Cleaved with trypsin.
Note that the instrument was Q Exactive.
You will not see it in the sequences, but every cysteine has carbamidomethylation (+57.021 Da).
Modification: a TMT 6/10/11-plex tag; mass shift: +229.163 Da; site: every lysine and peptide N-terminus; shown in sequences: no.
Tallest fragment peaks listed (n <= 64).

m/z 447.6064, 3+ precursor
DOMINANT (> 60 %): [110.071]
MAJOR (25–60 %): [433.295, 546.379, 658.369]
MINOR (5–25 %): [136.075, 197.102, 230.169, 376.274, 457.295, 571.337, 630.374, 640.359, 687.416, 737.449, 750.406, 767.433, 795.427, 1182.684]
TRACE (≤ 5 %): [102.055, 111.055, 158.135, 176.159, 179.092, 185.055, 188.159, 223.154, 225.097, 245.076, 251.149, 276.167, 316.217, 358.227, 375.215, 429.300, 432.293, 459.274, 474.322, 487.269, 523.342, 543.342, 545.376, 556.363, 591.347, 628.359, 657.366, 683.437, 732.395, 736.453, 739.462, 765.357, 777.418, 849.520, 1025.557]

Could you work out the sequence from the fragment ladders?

The neutral mass is 1339.797 Da for the 3+ precursor at m/z 447.6064.

y ions in order from the C-terminus, measured from water plus a proton (19.018):
y1 376.274: +357.256 = K(+229.16)
y2 433.295: +57.021 = G
y3 546.379: +113.084 = L/I
y4 683.437: +137.058 = H
From the last y ion to the whole peptide (MH+): 657.37 = a gap that this step does not resolve

Starting from a proton (1.007), the b series reads from the N-terminus:
b2 457.295: +456.288 = a gap that fits A + R, or L/I + N, or Q + V, after taking off the terminal +229.16 (order open)
b3 571.337: +114.042 = N
b4 658.369: +87.032 = S
b5 795.427: +137.058 = H
Taking water and the last b ion from MH+ leaves 527.37 = a gap that this step does not resolve

The steps fix (456.288 Da)NSHLGK, where a mass stands for residues that they leave open. Leu and Ile weigh the same, so both are written L.

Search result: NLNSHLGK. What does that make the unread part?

The gap of 456.288 is [TMT6plex]-NL, calculated 456.290.
The peptide's calculated mass is 1339.798 Da.

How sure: near certain
Fragment ions:
immonium H	110.07
int SH-CO	197.10
int HL-CO	223.15
int SH	225.10
cleaved tag	230.17
int HL	251.15
a1	316.22
y1	376.27
a2	429.30
y2	433.30
b2	457.30
a3	543.34
y3	546.38
b3	571.34
a4	630.37
b4-H2O	640.36
b4	658.37
y4	683.44
a5	767.43
b5-H2O	777.42
b5	795.43